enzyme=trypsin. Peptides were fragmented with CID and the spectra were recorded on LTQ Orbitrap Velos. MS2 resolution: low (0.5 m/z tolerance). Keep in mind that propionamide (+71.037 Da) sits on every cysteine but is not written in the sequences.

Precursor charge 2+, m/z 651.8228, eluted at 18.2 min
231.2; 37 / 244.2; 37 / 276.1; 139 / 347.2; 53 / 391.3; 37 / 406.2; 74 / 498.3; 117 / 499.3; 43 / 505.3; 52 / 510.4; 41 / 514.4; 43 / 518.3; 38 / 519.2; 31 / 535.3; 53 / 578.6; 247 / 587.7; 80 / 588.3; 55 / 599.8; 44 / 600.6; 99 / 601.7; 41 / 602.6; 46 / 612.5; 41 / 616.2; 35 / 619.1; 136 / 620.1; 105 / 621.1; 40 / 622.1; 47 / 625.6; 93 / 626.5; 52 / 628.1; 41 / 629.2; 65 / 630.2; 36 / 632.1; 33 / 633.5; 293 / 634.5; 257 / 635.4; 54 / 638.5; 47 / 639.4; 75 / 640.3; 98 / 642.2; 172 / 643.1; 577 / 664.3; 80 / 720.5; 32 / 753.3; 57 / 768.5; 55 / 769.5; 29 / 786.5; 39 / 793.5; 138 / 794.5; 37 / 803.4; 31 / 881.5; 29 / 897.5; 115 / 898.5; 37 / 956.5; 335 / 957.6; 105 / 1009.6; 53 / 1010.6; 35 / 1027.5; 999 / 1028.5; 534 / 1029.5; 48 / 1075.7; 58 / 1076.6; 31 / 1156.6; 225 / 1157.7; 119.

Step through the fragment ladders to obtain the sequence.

The neutral mass is 1301.631 Da for the 2+ precursor at m/z 651.8228.

Starting from water plus a proton (19.018), the y series reads from the C-terminus:
y? 406.2: +387.2 = a gap, not read here
y? 535.3: +129.1 = E
y? 664.3: +129.0 = E
y? 793.5: +129.2 = E
y? 956.5: +163.0 = Y
y? 1027.5: +71.0 = A
The whole peptide (MH+) lies 275.1 above the last y ion, matching a gap that fits C(+71.04) + T, or F + K/Q, or K/Q + M(+15.99) (order open)

With a proton (1.007) as the starting point, the b ladder from the N-terminus reads:
b2 276.1: +275.1 = a gap that fits C(+71.04) + T, or F + K/Q, or K/Q + M(+15.99) (order open)
b3 347.2: +71.1 = A
b4 510.4: +163.2 = Y
b5 639.4: +129.0 = E
b6 768.5: +129.1 = E
b7 897.5: +129.0 = E
b9 1156.6: +259.1 = a gap that fits K/Q + M (order open)
From the last b ion to the whole peptide (MH+ - H2O): 128.0 = K/Q

That gives [275.1 Da]AYEEE[259.1 Da](K/Q); these steps do not settle the rest.

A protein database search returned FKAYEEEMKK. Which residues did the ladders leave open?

275.1 = FK (calculated 275.163)
259.1 = MK (calculated 259.135)
Calculated mass 1301.633 Da; observed 1301.631 Da.

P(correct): 0.99
Annotation: y3 (406.2), y4 (535.3), y5 (664.3), y6 (793.5), y7 (956.5), y8 (1027.5), y8++ (514.4), y9++ (578.6), b2 (276.1), b3 (347.2), b4 (510.4), b5 (639.4), b6 (768.5), b7 (897.5), b9 (1156.6), y4-NH3 (518.3), y8-H2O (1009.6), prec-H2O++ (643.1), b6 M+1 (769.5), y6 M+1 (794.5), b7 M+1 (898.5), y7 M+1 (957.6), b9 M+1 (1157.7)